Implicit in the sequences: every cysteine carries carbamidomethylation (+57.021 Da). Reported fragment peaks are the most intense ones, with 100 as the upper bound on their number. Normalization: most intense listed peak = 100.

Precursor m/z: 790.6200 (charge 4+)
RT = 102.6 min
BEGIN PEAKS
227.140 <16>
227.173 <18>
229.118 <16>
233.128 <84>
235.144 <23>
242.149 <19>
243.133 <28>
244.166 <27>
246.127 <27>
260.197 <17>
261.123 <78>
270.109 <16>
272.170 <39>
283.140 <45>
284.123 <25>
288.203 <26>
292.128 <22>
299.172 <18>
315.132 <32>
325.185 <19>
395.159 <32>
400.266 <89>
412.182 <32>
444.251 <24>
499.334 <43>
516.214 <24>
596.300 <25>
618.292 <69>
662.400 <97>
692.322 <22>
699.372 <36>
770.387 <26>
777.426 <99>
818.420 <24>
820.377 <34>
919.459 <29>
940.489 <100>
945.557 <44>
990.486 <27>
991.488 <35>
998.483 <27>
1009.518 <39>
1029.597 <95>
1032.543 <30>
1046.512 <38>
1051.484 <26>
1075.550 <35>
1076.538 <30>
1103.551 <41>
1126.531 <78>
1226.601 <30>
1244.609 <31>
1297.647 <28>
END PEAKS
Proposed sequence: YPNAELAWCQEEHKNQGYYDYVKPR picked at isotope +1
Confidence in the match: probable
Also possible: n/a
Bond coverage: 8 of 24; From protein: 2-oxoglutarate dehydrogenase complex component E1 (OGDH, Q02218); Precursor neutral mass: 3158.451 Da (M+1 peak)
Labelled peaks:
233.128 → a2
261.123 → b2
272.170 → y2
283.140 → internal PNA
315.132 → internal NAE
400.266 → y3
412.182 → internal PNAE
499.334 → y4
596.300 → internal PNAELA
662.400 → y5
777.426 → y6
940.489 → y7
1103.551 → y8

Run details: The sample is from Homo sapiens. Experimental condition: material: colon mucosa biopsy (sigmoid); clinical group: healthy control; method: nanoLC C18, Q Exactive Plus, positive DDA, label-free. Enzyme used for proteolysis: trypsin. Fragmentation was carried out by HCD.